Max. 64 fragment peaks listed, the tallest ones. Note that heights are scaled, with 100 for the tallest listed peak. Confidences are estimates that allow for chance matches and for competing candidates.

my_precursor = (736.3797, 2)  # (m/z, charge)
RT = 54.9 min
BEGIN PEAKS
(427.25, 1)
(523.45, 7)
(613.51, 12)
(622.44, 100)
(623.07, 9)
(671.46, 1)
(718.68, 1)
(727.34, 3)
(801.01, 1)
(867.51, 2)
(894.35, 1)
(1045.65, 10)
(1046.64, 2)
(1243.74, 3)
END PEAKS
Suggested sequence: DIPTPDESMVVIR [low]
Observed mass: 1470.745 Da
Fragment ions: b4 = 427.25; y9(2+) = 523.45; y11-18(2+) = 613.51; y11(2+) = 622.44; precursor-18(2+) = 727.34; y9 = 1045.65; y9 iso1 = 1046.64; y11 = 1243.74

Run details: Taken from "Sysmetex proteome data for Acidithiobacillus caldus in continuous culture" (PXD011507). Organism: Acidithiobacillus caldus. Experimental condition: strain: DSM 8584; genome: GCF_000175575.2; setting: axenic continuous culture, 38 °C; medium: Mackintosh basal salt medium with 5 mM potassium tetrathionate, pH 2.0. Enzyme: trypsin. Data were collected with CID fragmentation on LTQ Orbitrap Elite. The fragment scans are low resolution (about ±0.5 m/z).